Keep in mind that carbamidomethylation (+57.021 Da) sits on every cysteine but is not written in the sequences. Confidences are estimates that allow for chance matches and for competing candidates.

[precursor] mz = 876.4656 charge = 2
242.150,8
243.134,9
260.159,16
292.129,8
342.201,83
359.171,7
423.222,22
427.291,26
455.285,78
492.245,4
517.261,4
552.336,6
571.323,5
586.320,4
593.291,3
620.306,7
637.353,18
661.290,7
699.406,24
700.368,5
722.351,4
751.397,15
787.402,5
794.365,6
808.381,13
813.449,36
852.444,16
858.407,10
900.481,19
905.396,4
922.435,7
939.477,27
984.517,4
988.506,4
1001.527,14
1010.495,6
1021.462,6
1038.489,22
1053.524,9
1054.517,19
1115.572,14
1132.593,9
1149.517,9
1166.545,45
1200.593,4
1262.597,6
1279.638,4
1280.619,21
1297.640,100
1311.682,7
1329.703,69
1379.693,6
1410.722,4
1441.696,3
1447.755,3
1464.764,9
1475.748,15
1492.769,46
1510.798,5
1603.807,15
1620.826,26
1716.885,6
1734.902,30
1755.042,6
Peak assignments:
| m/z | ion |
|---|---|
| 260.159 | y(2) +QL |
| 423.222 | y(3) +Y |
| 637.353 | y(4) +K[+86.0368] |
| 751.397 | y(5) +N |
| 852.444 | y(6) +T |
| 939.477 | y(7) +S |
| 1053.524 | y(8) +N |
| 1200.593 | y(9) +F |
| 1297.640 | y(10) +P |
| 1410.722 | y(11) +I |
| 342.201 | b(3) +IVE |
| 455.285 | b(4) +I |
| 552.336 | b(5) +P |
| 699.406 | b(6) +F |
| 813.449 | b(7) +N |
| 900.481 | b(8) +S |
| 1001.527 | b(9) +T |
| 1115.572 | b(10) +N |
| 1329.703 | b(11) +K[+86.0368] |
| 1492.769 | b(12) +Y |
| 1620.826 | b(13) +Q |
| 242.150 | y(2)-18 |
| 243.134 | y(2)-17 |
| 1279.638 | y(10)-18 |
| 1280.619 | y(10)-17 |
| 1311.682 | b(11)-18 |
| 1475.748 | b(12)-17 |
| 1603.807 | b(13)-17 |
| 427.291 | a(4) |
| 1464.764 | a(12) |
| 292.129 | internal YQ |
| 359.171 | internal PFN |
| 492.245 | internal NK[+86.0368]Y |
| 517.261 | internal STNK[+86.0368] |
| 593.291 | internal TNK[+86.0368]Y |
| 620.306 | internal NK[+86.0368]YQ |
| 661.290 | internal PFNSTN |
Likeliest peptide: IVEIPFNSTNK[+86.0368]YQL (confidence 0.90)
Modified residues: hydroxyisobutyrylation on K11 | Molecular formula: C81H126N18O25 | Monoisotopic mass: 1750.9142 Da | Precursor mass error: +1.4 ppm | Backbone bonds with an ion: 11 of 13 | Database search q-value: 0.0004 | Source protein: Sodium/potassium-transporting ATPase subunit alpha-1 (Atp1a1, Q8VDN2) | Position in protein: 477-490 | Order taken from the database: I1-E3

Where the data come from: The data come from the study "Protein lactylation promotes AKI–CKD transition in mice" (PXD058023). The sample material stems from Mus musculus. Sample details: material: kidney. Digestion: trypsin. The data come from timsTOF Pro. Fragment m/z values are singly charged equivalents where a charge could be assigned, and as recorded otherwise.